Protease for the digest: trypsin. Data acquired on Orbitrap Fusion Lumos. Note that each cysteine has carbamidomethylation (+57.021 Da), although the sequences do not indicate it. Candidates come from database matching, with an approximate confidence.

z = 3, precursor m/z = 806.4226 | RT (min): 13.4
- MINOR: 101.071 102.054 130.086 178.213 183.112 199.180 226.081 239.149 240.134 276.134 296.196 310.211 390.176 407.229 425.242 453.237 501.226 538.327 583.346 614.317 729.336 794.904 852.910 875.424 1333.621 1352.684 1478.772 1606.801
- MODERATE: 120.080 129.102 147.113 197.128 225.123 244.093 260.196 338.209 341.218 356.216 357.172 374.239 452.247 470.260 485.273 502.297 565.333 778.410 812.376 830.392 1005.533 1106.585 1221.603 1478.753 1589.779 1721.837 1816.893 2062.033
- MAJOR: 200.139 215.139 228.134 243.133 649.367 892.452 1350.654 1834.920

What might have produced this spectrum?
#1 ELINIIDQKEDTINEFQNLK 0.99

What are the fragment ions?
101.07 [immonium Q]; 102.05 [a1]; 120.08 [immonium F]; 129.10 [y1-H2O]; 130.09 [y1-NH3]; 147.11 [y1]; 200.14 [IN-CO internal]; 215.14 [a2]; 225.12 [b2-H2O]; 228.13 [IN internal]; 243.13 [b2]; 244.09 [DQ internal]; 260.20 [y2]; 276.13 [FQ internal]; 338.21 [b3-H2O]; 341.22 [LIN internal]; 356.22 [b3]; 374.24 [y3]; 390.18 [FQN internal]; 452.25 [b4-H2O]; 453.24 [b4-NH3]; 470.26 [b4]; 485.27 [y4-NH3]; 501.23 [DQKE internal]; 502.30 [y4]; 565.33 [b5-H2O]; 583.35 [b5]; 649.37 [y5]; 778.41 [y6]; 794.90 [y13-H2O²⁺]; 852.91 [y14-NH3²⁺]; 875.42 [y7-NH3]; 892.45 [y7]; 1005.53 [y8]; 1106.59 [y9]; 1221.60 [y10]; 1333.62 [y11-NH3]; 1350.65 [y11]; 1478.75 [y12]; 1589.78 [y13-NH3]; 1606.80 [y13]; 1721.84 [y14]; 1816.89 [y15-H2O]; 1834.92 [y15]; 2062.03 [y17]

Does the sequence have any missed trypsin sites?
n = 1; after K9.